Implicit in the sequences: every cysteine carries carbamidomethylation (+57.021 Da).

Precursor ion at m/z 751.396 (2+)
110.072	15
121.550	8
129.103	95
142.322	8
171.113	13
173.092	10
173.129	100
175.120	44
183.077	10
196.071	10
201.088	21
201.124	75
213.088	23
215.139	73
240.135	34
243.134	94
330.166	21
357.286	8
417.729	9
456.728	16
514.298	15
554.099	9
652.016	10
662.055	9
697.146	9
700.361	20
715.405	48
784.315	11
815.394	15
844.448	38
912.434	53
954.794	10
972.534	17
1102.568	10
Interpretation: SLEAEKEAVAEAVR
Assignment confidence: probable, 90%
Elemental formula: C63H108N18O24; Intensity explained: 36%; Organism: Mus musculus; Residues the ladder does not order: S1-L2, A4-E5, A8-V13
Interpreted peaks: 173.129 -> a2+; 175.120 -> y1+; 201.124 -> b2+; 330.166 -> b3+; 715.405 -> y7+; 844.448 -> y8+; 972.534 -> y9+

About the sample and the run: Species of origin: Mus musculus. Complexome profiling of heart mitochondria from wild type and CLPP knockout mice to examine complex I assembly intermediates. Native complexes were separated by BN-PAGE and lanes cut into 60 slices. Experimental condition: material: heart mitochondria; extract: digitonin, BN-PAGE gel slices. Proteins were subjected to digestion with trypsin. Recorded on Q Exactive. Fragment m/z values are singly charged equivalents where a charge could be assigned, and as recorded otherwise.